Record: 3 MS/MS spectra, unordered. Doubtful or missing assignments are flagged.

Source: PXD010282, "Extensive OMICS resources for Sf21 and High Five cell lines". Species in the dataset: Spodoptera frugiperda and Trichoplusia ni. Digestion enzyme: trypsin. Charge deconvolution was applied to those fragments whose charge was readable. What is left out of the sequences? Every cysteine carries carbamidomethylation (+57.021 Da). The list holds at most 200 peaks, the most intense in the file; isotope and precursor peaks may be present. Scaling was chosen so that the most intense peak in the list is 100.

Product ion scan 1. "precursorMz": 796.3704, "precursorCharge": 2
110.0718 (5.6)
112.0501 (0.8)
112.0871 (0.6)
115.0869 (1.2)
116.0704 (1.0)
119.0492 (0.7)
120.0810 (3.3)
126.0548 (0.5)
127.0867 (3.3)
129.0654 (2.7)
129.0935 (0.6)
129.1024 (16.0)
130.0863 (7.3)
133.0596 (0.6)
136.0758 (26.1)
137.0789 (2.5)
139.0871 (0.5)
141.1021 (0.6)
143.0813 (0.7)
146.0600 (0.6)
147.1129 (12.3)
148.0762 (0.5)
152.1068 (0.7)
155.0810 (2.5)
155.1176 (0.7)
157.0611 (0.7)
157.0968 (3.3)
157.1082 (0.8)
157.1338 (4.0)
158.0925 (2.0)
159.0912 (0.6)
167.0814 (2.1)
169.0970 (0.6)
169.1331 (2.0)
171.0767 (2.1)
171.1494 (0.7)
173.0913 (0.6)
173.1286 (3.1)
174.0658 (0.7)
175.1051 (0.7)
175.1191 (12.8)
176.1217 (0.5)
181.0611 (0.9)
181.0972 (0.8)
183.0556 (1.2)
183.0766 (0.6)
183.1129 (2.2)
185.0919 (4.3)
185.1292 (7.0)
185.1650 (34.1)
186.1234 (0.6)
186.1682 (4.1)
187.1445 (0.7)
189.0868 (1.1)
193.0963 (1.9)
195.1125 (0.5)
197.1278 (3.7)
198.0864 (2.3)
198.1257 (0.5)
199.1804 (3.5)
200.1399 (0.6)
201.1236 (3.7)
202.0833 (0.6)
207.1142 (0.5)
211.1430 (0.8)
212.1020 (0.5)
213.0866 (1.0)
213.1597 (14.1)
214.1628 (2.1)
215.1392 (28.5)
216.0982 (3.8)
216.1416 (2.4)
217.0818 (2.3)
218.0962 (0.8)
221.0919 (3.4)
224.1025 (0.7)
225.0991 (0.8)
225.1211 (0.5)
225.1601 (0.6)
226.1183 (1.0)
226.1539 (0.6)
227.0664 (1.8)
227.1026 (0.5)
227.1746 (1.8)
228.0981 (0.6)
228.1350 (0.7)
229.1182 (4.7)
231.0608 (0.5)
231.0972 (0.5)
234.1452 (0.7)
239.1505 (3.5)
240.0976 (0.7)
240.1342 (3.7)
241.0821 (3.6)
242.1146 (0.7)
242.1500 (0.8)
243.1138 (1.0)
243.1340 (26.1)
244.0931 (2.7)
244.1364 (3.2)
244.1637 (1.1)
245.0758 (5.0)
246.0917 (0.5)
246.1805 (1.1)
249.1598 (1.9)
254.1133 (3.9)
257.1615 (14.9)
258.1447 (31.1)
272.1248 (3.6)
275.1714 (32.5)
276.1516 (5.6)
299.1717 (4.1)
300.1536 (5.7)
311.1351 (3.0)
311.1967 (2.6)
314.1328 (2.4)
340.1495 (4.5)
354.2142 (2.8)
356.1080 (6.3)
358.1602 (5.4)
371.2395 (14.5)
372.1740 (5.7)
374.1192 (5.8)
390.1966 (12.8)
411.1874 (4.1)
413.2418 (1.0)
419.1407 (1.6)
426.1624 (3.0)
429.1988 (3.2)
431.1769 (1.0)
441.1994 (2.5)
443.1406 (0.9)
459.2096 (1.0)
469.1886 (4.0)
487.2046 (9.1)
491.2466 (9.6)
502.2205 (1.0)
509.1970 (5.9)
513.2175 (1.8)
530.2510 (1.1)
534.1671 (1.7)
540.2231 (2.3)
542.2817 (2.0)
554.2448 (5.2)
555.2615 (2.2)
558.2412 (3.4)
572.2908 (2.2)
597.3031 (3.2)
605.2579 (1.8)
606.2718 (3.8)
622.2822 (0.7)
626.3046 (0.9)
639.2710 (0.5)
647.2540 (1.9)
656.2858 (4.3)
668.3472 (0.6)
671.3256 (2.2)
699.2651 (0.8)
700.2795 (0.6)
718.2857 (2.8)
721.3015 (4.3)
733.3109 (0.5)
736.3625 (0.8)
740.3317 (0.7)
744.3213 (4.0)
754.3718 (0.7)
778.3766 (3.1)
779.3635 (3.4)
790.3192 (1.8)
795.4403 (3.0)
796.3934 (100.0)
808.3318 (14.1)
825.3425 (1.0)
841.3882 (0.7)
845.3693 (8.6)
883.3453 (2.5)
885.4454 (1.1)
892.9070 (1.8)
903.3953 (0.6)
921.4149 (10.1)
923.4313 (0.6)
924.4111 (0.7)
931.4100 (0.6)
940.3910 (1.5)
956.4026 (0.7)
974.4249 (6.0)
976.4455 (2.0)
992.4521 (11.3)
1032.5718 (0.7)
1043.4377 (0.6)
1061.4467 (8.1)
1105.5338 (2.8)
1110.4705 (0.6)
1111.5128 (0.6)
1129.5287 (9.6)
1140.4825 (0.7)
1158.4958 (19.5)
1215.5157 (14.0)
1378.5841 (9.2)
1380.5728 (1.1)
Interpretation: LEEDLALSDDTN[Deamidated]QK
Probability: 99%
Modifications: deamidation on N12
Chemical formula: C65H106N16O30
Calculated mass: 1590.7261 Da
Matched intensity: 36%
Ions assigned: 129.1024 is y1-H2O+, 130.0863 is y1-NH3+, 147.1129 is y1+, 215.1392 is a2+, 216.1416 is a2+ iso1, 225.1211 is b2-H2O+, 243.1340 is b2+, 244.1364 is b2+ iso1, 257.1615 is y2-H2O+, 258.1447 is y2-NH3+, 275.1714 is y2+, 300.1536 is internal DLA, 340.1495 is internal EDL-H2O, 356.1080 is internal EED-H2O, 358.1602 is internal EDL, 372.1740 is b3+, 374.1192 is internal EED, 390.1966 is y3+, 413.2418 is internal DLAL, 419.1407 is internal SDDT, 429.1988 is internal EDLA, 431.1769 is internal LSDD, 459.2096 is a4+, 469.1886 is b4-H2O+, 487.2046 is b4+, 491.2466 is y4+, 606.2718 is y5+, 671.3256 is b6+, 721.3015 is y6+, 790.3192 is y7-H2O+, 808.3318 is y7+, 921.4149 is y8+, 992.4521 is y9+, 1105.5338 is y10+

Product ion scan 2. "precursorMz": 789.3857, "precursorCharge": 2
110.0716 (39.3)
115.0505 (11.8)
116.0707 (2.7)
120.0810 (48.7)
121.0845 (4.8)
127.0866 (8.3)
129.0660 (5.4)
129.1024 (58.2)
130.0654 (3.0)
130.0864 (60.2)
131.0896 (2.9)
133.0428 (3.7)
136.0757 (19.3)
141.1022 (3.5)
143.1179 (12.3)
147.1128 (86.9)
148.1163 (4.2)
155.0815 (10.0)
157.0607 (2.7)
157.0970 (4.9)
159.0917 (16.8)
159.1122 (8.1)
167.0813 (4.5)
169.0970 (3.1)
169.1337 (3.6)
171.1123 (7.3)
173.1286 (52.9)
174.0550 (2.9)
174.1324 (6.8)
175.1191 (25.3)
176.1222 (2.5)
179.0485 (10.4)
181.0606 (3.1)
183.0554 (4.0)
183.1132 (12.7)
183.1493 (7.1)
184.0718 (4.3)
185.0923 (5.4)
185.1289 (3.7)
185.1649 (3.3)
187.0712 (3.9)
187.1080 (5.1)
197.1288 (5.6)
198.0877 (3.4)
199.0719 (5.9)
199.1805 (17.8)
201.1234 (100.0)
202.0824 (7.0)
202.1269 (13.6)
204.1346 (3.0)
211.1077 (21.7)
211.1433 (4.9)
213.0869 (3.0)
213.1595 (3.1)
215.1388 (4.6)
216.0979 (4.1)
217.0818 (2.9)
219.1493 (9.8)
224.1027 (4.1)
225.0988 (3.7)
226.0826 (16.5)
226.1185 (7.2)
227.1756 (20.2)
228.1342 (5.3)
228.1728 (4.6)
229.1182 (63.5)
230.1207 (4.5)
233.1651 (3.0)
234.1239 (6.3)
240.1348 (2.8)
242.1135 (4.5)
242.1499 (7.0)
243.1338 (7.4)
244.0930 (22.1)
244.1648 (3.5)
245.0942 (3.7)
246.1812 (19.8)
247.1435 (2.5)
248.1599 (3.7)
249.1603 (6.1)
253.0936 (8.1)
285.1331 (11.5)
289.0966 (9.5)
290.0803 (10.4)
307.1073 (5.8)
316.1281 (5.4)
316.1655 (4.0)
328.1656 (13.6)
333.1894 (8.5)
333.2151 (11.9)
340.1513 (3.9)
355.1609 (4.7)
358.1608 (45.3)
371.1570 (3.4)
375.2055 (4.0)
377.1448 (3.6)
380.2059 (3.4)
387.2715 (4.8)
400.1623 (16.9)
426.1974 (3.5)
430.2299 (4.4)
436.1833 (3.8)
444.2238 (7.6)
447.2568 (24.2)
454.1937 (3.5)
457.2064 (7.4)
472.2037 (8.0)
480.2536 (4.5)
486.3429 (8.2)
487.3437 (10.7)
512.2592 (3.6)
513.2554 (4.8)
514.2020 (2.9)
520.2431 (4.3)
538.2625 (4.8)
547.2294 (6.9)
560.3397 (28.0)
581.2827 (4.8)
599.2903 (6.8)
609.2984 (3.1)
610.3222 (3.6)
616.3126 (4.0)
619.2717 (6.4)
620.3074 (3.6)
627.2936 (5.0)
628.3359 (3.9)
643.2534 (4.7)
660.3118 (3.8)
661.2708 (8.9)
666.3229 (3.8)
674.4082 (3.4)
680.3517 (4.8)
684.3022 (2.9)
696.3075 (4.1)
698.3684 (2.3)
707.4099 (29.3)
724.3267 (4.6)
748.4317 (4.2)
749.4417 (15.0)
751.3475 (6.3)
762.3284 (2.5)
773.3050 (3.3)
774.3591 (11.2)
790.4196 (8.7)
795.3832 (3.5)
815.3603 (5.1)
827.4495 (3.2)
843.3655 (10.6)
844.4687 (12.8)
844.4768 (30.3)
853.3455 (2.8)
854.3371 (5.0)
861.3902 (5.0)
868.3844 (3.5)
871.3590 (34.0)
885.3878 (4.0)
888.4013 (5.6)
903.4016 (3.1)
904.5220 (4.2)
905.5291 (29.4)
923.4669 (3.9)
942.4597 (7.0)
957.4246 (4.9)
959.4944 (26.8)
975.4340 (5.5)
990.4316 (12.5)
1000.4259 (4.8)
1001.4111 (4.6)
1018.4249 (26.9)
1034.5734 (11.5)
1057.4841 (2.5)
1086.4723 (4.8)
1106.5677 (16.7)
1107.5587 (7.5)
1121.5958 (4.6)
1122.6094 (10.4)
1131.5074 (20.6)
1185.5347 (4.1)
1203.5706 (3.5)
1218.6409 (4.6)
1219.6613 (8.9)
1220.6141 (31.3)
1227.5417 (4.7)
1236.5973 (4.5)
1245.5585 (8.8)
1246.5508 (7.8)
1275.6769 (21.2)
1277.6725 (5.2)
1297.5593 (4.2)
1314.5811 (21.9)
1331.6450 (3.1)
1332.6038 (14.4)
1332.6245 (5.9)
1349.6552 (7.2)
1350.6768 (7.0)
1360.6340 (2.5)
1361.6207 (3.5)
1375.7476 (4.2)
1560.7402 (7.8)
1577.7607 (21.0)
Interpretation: [Formyl]-SIENFDHFLNSVK
Probability: 85%
Modifications: formylation on the N-terminus
Chemical formula: C71H104N18O23
Calculated mass: 1576.7522 Da
Matched intensity: 56%
Ions assigned: 110.0716 is immonium H, 120.0810 is immonium F, 121.0845 is immonium F iso1, 129.1024 is y1-H2O+, 130.0864 is y1-NH3+, 131.0896 is y1-NH3+ iso1, 147.1128 is y1+, 148.1163 is y1+ iso1, 159.1122 is internal SV-CO, 169.0970 is internal SV-H2O, 184.0718 is internal NS-H2O, 187.1080 is internal SV, 201.1234 is a2+, 202.0824 is internal NS, 202.1269 is a2+ iso1, 211.1077 is b2-H2O+, 215.1388 is internal IE-CO, 216.0979 is internal EN-CO, 225.0988 is internal DH-CO, 226.0826 is internal EN-H2O, 228.1342 is internal LN, 228.1728 is y2-H2O+, 229.1182 is b2+, 230.1207 is b2+ iso1, 243.1338 is internal IE, 244.0930 is internal EN, 245.0942 is internal EN iso1, 246.1812 is y2+, 253.0936 is internal DH, 285.1331 is internal HF, 333.2151 is y3+, 340.1513 is b3-H2O+, 358.1608 is b3+, 375.2055 is internal FLN, 377.1448 is internal NFD, 400.1623 is internal FDH, 430.2299 is y4-NH3+, 436.1833 is b7++, 447.2568 is y4+, 454.1937 is b4-H2O+, 472.2037 is b4+, 480.2536 is y8++, 512.2592 is internal HFLN, 514.2020 is internal NFDH, 547.2294 is internal FDHF, 560.3397 is y5+, 619.2717 is b5+, 666.3229 is y11-H2O++, 707.4099 is y6+, 827.4495 is y7-NH3+, 843.3655 is a7+, 844.4687 is y7+, 853.3455 is b7-H2O+, 854.3371 is b7-NH3+, 871.3590 is b7+, 942.4597 is y8-NH3+, 959.4944 is y8+, 990.4316 is a8+, 1000.4259 is b8-H2O+, 1018.4249 is b8+, 1106.5677 is y9+, 1131.5074 is b9+, 1203.5706 is y10-NH3+, 1220.6141 is y10+, 1227.5417 is b10-H2O+, 1245.5585 is b10+, 1314.5811 is b11-H2O+, 1331.6450 is y11-H2O+, 1332.6245 is y11-NH3+, 1349.6552 is y11+, 1577.7607 is prec+

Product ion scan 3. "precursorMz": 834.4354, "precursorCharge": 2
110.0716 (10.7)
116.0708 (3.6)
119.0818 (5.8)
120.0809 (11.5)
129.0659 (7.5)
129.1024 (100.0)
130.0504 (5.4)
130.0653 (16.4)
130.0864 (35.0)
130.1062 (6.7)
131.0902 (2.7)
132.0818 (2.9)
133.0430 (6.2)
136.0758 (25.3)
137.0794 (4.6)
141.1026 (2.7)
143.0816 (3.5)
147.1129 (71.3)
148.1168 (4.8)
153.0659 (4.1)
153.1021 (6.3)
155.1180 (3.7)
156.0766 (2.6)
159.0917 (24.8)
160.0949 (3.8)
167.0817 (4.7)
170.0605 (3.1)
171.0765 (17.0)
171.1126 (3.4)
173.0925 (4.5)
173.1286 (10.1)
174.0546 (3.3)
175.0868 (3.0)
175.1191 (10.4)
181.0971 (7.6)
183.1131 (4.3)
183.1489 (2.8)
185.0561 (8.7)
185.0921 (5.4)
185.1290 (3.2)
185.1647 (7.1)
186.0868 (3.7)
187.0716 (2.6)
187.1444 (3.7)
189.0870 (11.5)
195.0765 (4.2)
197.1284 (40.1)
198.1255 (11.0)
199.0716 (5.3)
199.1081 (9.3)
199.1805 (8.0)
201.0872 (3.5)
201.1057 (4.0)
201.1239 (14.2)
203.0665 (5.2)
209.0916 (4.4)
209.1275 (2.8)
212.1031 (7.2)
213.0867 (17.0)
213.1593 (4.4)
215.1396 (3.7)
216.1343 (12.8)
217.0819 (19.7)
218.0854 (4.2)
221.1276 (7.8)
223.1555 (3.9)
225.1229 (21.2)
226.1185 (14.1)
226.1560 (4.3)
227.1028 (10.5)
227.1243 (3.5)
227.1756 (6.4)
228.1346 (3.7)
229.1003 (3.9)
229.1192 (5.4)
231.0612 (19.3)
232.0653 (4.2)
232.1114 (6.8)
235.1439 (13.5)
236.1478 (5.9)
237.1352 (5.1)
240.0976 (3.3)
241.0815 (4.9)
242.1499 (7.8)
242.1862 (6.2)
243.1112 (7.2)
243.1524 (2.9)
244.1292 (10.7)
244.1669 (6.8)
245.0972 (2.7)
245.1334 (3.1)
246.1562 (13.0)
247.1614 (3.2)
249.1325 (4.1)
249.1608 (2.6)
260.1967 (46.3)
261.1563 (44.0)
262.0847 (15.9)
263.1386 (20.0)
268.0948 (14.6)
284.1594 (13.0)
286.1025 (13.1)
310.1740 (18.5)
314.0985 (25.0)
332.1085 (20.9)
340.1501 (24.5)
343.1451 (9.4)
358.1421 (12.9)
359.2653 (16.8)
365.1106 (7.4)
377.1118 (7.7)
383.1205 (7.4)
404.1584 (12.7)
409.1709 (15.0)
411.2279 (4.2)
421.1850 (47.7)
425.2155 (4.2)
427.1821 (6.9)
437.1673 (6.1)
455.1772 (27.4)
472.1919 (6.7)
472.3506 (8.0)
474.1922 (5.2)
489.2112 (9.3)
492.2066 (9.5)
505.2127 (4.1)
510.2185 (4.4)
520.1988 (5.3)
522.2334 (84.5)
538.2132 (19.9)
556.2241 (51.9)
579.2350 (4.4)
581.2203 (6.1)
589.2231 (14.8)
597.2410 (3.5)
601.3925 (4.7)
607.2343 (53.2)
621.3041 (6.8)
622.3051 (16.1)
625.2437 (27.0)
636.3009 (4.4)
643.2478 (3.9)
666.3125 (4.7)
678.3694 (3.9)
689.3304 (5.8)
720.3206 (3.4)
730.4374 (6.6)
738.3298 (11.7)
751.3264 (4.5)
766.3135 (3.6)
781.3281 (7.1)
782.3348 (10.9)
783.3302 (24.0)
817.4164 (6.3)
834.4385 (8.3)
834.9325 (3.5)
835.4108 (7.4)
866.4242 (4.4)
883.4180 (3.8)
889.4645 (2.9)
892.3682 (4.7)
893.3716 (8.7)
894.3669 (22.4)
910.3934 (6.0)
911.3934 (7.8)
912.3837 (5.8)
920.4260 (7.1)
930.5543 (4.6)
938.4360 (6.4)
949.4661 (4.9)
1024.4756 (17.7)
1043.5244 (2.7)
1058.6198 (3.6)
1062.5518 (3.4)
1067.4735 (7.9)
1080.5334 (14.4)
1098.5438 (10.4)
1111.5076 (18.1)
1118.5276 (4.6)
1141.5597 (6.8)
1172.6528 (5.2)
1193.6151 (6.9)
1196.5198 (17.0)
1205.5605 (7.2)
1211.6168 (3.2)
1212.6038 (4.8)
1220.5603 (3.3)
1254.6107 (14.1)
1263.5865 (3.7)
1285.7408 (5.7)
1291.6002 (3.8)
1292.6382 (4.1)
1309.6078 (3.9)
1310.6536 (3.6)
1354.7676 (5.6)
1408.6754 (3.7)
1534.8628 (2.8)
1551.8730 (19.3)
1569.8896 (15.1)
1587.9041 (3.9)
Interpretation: KSS[Phospho]LNQTVEEIVIK
Probability: 80%
Alternatives: KSSLNQT[Phospho]VEEIVIK (prob. 5%)
Ions assigned (top candidate): 129.1024 is y1-H2O+, 130.0864 is y1-NH3+, 131.0902 is y1-NH3+ iso1, 147.1129 is y1+, 148.1168 is y1+ iso1, 198.1255 is b2-H2O+, 199.1081 is b2-NH3+, 216.1343 is b2+, 242.1862 is y2-H2O+, 260.1967 is y2+, 359.2653 is y3+, 472.3506 is y4+, 601.3925 is y5+, 730.4374 is y6+, 834.4385 is prec++, 834.9325 is prec++ iso1, 920.4260 is b8-H2O+, 930.5543 is y8+, 938.4360 is b8+, 1067.4735 is b9+, 1098.5438 is b10-H3PO4+, 1172.6528 is y10+, 1196.5198 is b10+, 1211.6168 is b11-H3PO4+, 1285.7408 is y11+, 1291.6002 is b11-H2O+, 1309.6078 is b11+, 1354.7676 is y12-H3PO4+, 1408.6754 is b12+